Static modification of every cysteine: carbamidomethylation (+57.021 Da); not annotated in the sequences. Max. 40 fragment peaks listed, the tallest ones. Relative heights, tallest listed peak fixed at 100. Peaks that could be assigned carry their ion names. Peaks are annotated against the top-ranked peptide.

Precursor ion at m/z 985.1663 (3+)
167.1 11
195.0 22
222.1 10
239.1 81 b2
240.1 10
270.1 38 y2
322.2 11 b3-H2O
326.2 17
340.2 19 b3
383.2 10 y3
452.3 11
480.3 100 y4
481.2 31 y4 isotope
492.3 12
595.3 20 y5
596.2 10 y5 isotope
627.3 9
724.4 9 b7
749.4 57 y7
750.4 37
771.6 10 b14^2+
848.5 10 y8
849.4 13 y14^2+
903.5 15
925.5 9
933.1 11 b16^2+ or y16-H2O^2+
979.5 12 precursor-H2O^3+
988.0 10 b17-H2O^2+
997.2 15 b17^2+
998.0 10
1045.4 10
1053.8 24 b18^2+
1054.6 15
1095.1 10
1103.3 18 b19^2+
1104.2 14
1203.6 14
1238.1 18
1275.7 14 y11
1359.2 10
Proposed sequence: THTQGQAFSLSVFHHWQIVPGDPLDK(+8.01)
Confidence in the match: high, 99%
Mods: a heavy SILAC label on K26
Monoisotopic mass: 2952.4762 Da
Mass error: +0.3 ppm
Intensity explained: 66%
Species: Homo sapiens
Observed mass: 2952.477 Da

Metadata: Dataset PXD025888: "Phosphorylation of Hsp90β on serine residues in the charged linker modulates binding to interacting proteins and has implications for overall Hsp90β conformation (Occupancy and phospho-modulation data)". Species: Homo sapiens. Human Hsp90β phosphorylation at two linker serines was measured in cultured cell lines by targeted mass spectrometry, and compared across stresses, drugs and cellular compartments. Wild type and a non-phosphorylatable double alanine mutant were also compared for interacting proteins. Spectra were acquired on Orbitrap Fusion. Low-resolution MS/MS; allow 0.5 m/z on fragment masses.